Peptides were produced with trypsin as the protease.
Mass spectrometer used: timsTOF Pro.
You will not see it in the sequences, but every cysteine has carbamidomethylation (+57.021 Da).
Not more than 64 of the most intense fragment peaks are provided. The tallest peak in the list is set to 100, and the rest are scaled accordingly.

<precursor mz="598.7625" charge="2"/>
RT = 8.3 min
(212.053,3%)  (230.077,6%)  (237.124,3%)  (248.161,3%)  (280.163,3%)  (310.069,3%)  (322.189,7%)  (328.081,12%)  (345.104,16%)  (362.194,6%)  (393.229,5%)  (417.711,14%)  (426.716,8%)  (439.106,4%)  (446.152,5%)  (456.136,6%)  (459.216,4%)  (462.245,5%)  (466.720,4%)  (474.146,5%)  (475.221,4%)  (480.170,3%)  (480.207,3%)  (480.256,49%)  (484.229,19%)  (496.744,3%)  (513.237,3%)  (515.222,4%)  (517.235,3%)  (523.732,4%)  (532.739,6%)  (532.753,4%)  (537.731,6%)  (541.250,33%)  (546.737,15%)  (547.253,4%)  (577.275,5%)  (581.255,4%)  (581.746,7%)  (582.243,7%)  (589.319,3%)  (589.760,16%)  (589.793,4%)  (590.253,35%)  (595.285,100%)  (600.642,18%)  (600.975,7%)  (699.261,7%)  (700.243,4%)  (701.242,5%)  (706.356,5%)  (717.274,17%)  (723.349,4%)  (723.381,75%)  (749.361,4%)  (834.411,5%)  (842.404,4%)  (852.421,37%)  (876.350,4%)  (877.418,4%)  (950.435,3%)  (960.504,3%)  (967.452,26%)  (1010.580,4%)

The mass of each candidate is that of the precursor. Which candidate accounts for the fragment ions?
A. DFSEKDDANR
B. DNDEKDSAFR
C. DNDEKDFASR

(B)
Matched ions (b and y): 3 for A, 15 for B and 13 for C.

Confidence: high
Peak annotations: y2+ = 322.189; y3+ = 393.229; y4+ = 480.256; y5+ = 595.285; y6+ = 723.381; y6++ = 362.194; y7+ = 852.421; y7++ = 426.716; y8+ = 967.452; y8++ = 484.229; y9++ = 541.250; b2+ = 230.077; b3+ = 345.104; b4+ = 474.146; b6+ = 717.274; y4-H2O+ = 462.245; y5-H2O+ = 577.275; y6-NH3+ = 706.356; y7-H2O+ = 834.411; y7-H2O++ = 417.711; y8-NH3+ = 950.435; y8-H2O++ = 475.221; y9-NH3++ = 532.739; b3-NH3+ = 328.081; b4-H2O+ = 456.136; b6-H2O+ = 699.261; b6-NH3+ = 700.243; a4+ = 446.152; prec-H2O++ = 589.760; prec-NH3++ = 590.253